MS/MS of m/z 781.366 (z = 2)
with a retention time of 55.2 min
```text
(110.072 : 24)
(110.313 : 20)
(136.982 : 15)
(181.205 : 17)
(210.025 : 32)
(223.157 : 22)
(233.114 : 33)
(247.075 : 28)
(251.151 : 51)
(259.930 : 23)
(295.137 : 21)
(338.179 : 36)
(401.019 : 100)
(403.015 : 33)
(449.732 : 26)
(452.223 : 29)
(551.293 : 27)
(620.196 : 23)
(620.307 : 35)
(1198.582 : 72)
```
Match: HLSNVSSTGSIDMVD
Reliability: 90%
Chemical formula: C63H104N18O26S
Calculated mass: 1560.7090 Da
Share of listed intensity explained: 54%
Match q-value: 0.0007
From protein: Microtubule-associated protein tau (MAPT, P10636)
Taxon: Homo sapiens
Neutral mass: 1560.717 Da
Termini: one end was not made by the enzyme
Fragment annotation: y2 233.114, b2 251.151, b3 338.179, b4 452.223, b5 551.293, b12 1198.582, b6-H2O 620.307, a2 223.157, int. DM 247.075, imm(H) 110.072

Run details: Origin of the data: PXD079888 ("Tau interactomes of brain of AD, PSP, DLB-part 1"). The specimen is from Homo sapiens. The sample: material: postmortem brain; clinical group: dementia with Lewy bodies; treatment: pull-down with T18 anti-misfolded tau antibody. enzyme=trypsin. Instrument: Q Exactive (fragmentation by HCD).